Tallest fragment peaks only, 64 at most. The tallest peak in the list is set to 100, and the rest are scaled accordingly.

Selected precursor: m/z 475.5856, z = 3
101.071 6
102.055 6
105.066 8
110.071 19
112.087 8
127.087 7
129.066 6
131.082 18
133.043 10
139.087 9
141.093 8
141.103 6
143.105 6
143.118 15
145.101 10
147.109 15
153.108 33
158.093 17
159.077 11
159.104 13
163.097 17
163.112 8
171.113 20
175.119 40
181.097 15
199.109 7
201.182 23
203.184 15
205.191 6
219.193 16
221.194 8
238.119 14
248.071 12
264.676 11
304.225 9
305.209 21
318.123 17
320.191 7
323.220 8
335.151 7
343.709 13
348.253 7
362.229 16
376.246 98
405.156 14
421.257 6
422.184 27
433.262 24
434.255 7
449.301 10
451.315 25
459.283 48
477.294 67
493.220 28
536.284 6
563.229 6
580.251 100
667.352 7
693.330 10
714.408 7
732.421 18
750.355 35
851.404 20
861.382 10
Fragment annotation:
- 175.119: y1 +R
- 335.151: y2 +C[Carbamidomethyl]
- 422.184: y3 +S
- 493.220: y4 +A
- 580.251: y5 +S
- 693.330: y6 +I
- 750.355: y7 +G
- 851.404: y8 +T
- 376.246: b1 +[iTRAQ8plex]-A
- 477.294: b2 +T
- 732.421: b5 +PTG
- 158.093: y1-NH3
- 318.123: y2-NH3
- 405.156: y3-NH3
- 563.229: y5-NH3
- 459.283: b2-H2O
- 714.408: b5-H2O
- 348.253: a1
- 449.301: a2
- 131.082: internal TG-CO
- 143.118: internal GI-CO
- 159.077: internal TG
- 171.113: internal GI
- 181.097: internal TP-H2O
- 199.109: internal TP
- 248.071: internal SC[Carbamidomethyl]
- 112.087: immonium R-NH3
- 133.043: immonium C(cam)
ID: [iTRAQ8plex]-ATPTGISASC[Carbamidomethyl]R
Certainty: 99%
Modified residues: an iTRAQ 8-plex tag on the N-terminus and carbamidomethylation on C10
Calculated monoisotopic mass: 1423.7396 Da
Share of listed intensity explained: 62%
Bond coverage: 10 of 10
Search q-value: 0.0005
From protein: Thymopoietin (TMPO, A0A8C2NEK8)
Protein positions: 434-444
Protein's organism: Capra hircus
Measured neutral mass: 1423.735 Da
Residues whose order the peaks leave open: none

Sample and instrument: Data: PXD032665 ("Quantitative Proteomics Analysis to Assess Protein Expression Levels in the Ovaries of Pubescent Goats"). Taxon: Capra hircus. Recorded for this sample: strain: Anhui white goat; material: ovary; itraq mix: prepubertal and pubertal ovaries. Proteolysis was carried out with trypsin. The instrument used was Q Exactive HF.